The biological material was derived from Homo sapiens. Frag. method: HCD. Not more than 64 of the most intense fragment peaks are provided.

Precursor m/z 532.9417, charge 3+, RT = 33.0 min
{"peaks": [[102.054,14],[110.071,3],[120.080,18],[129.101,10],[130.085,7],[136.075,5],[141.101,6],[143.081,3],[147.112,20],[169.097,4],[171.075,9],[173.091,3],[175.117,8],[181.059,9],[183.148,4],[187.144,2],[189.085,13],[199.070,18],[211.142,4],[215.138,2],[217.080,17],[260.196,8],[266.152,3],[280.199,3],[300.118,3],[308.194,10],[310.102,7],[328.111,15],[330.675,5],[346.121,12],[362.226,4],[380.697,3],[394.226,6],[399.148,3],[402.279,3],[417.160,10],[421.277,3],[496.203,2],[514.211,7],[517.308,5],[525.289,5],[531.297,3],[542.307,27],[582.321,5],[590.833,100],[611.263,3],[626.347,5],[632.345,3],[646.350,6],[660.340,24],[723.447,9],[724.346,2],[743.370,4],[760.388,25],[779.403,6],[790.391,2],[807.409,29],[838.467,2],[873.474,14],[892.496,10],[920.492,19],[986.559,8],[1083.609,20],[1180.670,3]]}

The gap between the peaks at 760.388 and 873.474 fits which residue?
The distance between the peaks is 113.086, which fits the residue mass of leucine or isoleucine (L/I), 113.084.

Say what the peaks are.
175.12 y1+, 402.28 y3+, 517.31 y4+, 646.35 y5+, 760.39 y6+, 380.70 y6++, 873.47 y7+, 986.56 y8+, 1083.61 y9+, 542.31 y9++, 1180.67 y10+, 590.83 y10++, 626.35 y11++, 217.08 b2+, 346.12 b3+, 417.16 b4+, 514.21 b5+, 611.26 b6+, 724.35 b7+, 743.37 y6-NH3+, 582.32 y10-NH3++, 199.07 b2-H2O+, 328.11 b3-H2O+, 399.15 b4-H2O+, 496.20 b5-H2O+, 102.05 a1+, 189.09 a2+, 141.10 internal AP-CO, 169.10 internal AP, 183.15 internal PL-CO, 211.14 internal PL, 308.19 internal PPL, 421.28 internal PPLI

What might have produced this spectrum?
(ac)-SSEAPPLINEDVKR (99%)

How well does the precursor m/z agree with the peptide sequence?
The computed m/z is 532.9458; the error is therefore -7.6 ppm.